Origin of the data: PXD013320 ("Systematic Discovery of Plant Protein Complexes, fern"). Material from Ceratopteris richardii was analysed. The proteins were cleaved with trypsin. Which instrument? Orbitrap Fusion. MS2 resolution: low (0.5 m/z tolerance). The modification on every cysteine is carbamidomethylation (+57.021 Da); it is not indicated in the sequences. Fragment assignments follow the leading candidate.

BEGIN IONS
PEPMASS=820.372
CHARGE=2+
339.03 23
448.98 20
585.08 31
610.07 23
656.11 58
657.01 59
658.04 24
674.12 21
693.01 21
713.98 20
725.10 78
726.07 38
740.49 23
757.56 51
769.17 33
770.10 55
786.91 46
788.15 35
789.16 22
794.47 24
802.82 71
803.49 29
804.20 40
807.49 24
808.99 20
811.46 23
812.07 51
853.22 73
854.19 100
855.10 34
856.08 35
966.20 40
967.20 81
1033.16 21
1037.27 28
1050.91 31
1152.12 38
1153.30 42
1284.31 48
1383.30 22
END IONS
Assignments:
610.07: y5
725.10: y6
853.22: y7
966.20: y8
1037.27: y9
1152.12: y10
674.12: b6
339.03: b3-H2O
585.08: b5-H2O
656.11: b6-H2O
657.01: b6-NH3
769.17: b7-H2O
811.46: prec-H2O++
658.04: b6-NH3 isotope
726.07: y6 isotope
Hits:
- EQVMDAIQDYQSGR [good, 90%]
Formula: C67H106N20O26S | Backbone bonds with an ion: 6 of 13 | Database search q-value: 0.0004 | Species: Ceratopteris richardii | Stretches of unproven order: E1-M4, Y10-R14